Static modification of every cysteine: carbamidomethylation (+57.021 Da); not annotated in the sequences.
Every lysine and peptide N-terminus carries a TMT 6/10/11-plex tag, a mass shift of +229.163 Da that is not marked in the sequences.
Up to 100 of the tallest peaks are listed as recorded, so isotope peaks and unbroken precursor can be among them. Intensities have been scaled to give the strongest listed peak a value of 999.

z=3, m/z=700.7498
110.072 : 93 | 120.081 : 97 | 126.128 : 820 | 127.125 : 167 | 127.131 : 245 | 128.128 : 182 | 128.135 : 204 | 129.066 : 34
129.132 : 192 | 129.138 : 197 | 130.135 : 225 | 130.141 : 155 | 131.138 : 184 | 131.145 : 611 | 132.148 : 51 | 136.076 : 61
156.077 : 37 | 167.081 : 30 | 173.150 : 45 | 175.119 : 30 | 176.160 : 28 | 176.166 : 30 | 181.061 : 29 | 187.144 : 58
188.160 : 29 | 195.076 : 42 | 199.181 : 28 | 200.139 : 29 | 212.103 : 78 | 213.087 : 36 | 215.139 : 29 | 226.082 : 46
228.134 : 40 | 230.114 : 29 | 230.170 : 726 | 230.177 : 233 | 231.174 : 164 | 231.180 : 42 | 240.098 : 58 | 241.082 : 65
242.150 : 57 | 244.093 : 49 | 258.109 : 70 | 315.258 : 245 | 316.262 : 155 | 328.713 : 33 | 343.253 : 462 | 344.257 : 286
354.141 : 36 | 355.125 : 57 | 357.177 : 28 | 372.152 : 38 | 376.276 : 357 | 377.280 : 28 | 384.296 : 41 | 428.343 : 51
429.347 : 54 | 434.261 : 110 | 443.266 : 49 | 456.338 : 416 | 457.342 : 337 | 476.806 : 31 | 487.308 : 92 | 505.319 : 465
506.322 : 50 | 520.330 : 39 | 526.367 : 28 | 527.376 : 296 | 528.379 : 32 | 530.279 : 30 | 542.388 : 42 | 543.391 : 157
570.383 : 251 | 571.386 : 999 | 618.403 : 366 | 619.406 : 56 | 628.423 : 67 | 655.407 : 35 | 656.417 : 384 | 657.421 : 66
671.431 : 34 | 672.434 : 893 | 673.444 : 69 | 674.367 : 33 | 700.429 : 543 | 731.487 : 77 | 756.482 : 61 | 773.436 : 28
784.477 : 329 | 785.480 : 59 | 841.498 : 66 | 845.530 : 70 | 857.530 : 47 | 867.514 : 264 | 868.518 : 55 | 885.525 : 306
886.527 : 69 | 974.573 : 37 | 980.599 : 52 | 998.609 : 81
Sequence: LIAEQTLQENLIEK (near certain, 99%)
PTMs: only the fixed ones | Chemical formula: C88[13C]8H164N20[15N]2O29 | Organism: Homo sapiens | Observed mass: 2099.228 Da | Stretches of unproven order: none
Ion assignments:
mz,ion
376.276,y1 +K
505.319,y2 +E
618.403,y3 +I
731.487,y4 +L
845.530,y5 +N
974.573,y6 +E
343.253,b1 +L
456.338,b2 +I
527.376,b3 +A
656.417,b4 +E
784.477,b5 +Q
885.525,b6 +T
998.609,b7 +L
487.308,y2-H2O
867.514,b6-H2O
980.599,b7-H2O
315.258,a1
428.343,a2
628.423,a4
756.482,a5
857.530,a6
187.144,TL-CO internal
200.139,NL-CO internal
212.103,QT-H2O internal
215.139,TL internal
226.082,EN-H2O internal
228.134,NL internal
230.114,QT internal
240.098,EQ-H2O internal
242.150,LQ internal
244.093,EN internal
258.109,EQ internal
354.141,QEN-H2O internal
357.177,ENL internal
372.152,QEN internal
230.170,whole tag
126.128,tag reporter
127.125,tag reporter
127.131,tag reporter
128.128,tag reporter
128.135,tag reporter
129.132,tag reporter
129.138,tag reporter
130.135,tag reporter
130.141,tag reporter
131.138,tag reporter
131.145,tag reporter
132.148,tag reporter M+1
231.174,whole tag M+1
377.280,y1 M+1
506.322,y2 M+1
528.379,b3 M+1
619.406,y3 M+1
657.421,b4 M+1
785.480,b5 M+1
868.518,b6-H2O M+1
886.527,b6 M+1

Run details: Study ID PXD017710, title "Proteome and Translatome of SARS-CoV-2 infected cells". Organism(s): Homo sapiens. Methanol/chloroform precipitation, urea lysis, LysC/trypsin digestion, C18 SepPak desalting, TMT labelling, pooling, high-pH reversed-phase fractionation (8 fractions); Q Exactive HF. Conditions of this sample: run type: fraction series; material: cells; fraction: 4. Protease: trypsin. Instrument = Q Exactive HF; fragmentation = HCD.